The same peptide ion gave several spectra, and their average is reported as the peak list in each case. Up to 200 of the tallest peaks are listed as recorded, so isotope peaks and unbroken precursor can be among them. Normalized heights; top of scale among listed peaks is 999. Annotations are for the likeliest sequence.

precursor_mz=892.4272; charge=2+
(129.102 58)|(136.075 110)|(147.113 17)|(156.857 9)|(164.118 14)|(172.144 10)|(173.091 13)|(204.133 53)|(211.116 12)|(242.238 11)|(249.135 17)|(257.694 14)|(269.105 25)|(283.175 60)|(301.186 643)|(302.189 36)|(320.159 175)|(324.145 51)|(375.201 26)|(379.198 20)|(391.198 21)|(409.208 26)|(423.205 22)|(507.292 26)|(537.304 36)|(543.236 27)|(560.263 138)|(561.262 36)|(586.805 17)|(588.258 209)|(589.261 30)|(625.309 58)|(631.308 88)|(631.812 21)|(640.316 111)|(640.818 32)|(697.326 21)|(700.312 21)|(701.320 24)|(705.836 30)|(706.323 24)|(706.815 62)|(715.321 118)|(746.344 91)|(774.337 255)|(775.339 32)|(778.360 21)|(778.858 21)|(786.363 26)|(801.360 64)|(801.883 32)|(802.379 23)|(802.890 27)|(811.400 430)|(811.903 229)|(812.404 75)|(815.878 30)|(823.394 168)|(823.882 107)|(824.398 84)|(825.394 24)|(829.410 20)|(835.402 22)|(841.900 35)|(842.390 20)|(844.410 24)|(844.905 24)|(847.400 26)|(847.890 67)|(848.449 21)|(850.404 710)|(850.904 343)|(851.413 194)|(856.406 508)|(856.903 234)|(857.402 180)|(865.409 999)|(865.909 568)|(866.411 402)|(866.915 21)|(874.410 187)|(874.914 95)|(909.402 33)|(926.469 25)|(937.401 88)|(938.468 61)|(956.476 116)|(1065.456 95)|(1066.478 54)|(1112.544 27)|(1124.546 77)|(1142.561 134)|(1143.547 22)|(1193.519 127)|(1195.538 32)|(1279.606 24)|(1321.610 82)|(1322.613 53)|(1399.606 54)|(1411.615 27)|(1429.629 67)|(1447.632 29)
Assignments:
301.186  y3
774.337  b6
588.258  b5
320.159  b3
560.263  a5
1193.519  b9
136.075  Imm-Y
1065.456  b8
746.344  a6
937.401  b7
283.175  y3-H2O
129.102  a2
204.133  y2
302.189  y3 13C
561.262  a5 13C
909.402  a7
775.339  b6 13C
589.261  b5 13C
147.113  y1
Candidate peptides:
  VGYMHWYQQK(hex)PGK: 99%
PTMs: a hexose on K10 | Theoretical neutral mass: 1782.8399 Da

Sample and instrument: Precursor fragmentation: HCD.